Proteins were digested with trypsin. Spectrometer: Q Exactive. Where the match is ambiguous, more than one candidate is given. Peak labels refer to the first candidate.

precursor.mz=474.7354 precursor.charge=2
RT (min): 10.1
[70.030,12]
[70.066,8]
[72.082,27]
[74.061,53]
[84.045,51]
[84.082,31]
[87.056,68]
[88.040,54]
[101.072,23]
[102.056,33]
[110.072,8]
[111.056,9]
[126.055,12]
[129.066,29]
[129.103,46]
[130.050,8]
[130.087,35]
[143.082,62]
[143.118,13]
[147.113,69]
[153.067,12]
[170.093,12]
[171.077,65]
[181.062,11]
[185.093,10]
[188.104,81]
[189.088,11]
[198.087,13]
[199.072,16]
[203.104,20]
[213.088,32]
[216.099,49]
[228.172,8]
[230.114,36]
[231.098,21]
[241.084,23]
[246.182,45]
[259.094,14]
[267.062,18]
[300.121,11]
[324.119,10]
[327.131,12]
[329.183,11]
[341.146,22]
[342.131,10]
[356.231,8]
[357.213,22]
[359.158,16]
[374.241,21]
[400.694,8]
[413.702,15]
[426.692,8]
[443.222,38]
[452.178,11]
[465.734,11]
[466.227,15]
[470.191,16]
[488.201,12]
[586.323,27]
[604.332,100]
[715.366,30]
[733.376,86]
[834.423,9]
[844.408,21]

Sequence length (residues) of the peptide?
Residue count: 8.

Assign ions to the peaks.
147.113 y_1+; 246.182 y_2+; 374.241 y_3+; 604.332 y_5+; 733.376 y_6+; 834.423 y_7+; 216.099 b_2+; 129.103 y_1-H2O+; 130.087 y_1-NH3+; 228.172 y_2-H2O+; 356.231 y_3-H2O+; 357.213 y_3-NH3+; 586.323 y_5-H2O+; 715.366 y_6-H2O+; 198.087 b_2-H2O+; 199.072 b_2-NH3+; 327.131 b_3-H2O+; 87.056 a_1+; 188.104 a_2+; 465.734 precursor-H2O++; 466.227 precursor-NH3++; 203.104 int(TE-CO); 213.088 int(TE-H2O); 230.114 int(TQ); 231.098 int(TE); 241.084 int(EE-H2O); 259.094 int(EE); 329.183 int(TQV); 341.146 int(ETQ-H2O); 359.158 int(ETQ); 488.201 int(EETQ); 72.082 immonium V; 74.061 immonium T; 84.045 immonium E-H2O; 84.082 immonium K-NH3; 101.072 immonium Q; 102.056 immonium E

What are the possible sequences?
NTEETQVK (confidence 99%)

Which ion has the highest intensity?
Ion y_5+ is the peak at m/z 604.332: the last 5 residues (ETQVK), charge 1+.

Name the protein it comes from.
Eukaryotic translation initiation factor 2 subunit alpha (FUG_LOCUS356207, A0A2H3FK64, Gibberella zeae), residues 212 to 219.

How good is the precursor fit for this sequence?
Calculation gives m/z 474.7353, hence an error of +0.3 ppm.

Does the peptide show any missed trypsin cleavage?
Missed cleavages: none.